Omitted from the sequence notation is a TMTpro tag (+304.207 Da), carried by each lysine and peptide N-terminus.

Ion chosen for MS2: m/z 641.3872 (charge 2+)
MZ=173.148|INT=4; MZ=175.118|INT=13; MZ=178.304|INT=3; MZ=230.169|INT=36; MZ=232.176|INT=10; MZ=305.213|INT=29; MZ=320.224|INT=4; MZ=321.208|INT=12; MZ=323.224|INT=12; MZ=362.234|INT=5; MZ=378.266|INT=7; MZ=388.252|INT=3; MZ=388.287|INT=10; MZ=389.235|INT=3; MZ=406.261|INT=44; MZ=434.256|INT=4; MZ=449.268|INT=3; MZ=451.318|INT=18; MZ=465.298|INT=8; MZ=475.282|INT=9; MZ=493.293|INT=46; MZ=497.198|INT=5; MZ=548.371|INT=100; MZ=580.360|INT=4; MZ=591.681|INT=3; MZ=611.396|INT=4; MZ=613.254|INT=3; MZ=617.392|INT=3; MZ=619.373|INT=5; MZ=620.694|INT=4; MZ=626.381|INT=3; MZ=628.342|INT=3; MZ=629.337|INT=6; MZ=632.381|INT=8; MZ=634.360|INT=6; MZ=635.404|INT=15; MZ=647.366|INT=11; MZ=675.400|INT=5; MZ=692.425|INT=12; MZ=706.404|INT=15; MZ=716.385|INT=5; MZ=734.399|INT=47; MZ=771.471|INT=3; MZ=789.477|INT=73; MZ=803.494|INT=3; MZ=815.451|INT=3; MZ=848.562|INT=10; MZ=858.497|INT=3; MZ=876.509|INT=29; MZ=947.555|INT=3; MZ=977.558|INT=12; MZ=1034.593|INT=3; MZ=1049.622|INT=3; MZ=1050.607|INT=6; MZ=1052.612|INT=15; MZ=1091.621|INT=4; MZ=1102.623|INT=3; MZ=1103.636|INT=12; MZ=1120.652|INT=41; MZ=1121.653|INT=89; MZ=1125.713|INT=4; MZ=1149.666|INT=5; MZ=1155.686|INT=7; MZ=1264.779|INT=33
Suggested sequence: TSPGSPK, probability 99%
Formula: C44[13C]14H98N10[15N]4O17 | Share of listed intensity explained: 55% | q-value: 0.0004 | Protein match: 5'-AMP-activated protein kinase subunit gamma-2 (Prkag2, Q91WG5) | Organism: Mus musculus | Measured neutral mass: 1280.760 Da
Ion assignments: {"451.318": "y1 +K", "548.371": "y2 +P", "635.404": "y3 +S", "692.425": "y4 +G", "789.477": "y5 +P", "876.509": "y6 +S", "406.261": "b1 +T", "493.293": "b2 +S", "647.366": "b4 +PG", "734.399": "b5 +S", "617.392": "y3-H2O", "675.400": "y4-NH3", "771.471": "y5-H2O", "858.497": "y6-H2O", "475.282": "b2-H2O", "716.385": "b5-H2O", "378.266": "a1", "465.298": "a2", "619.373": "a4", "706.404": "a5", "632.381": "precursor-H2O^2", "305.213": "intact tag"}

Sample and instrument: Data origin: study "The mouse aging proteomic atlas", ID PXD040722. The analysed material came from Mus musculus. Conditions of this sample: strain: C57BL/6J; genotype: wild type; mixed in run: ages 6, 15, 24 and 30 months. enzyme=trypsin. The mass spectrometer was Orbitrap Fusion Lumos.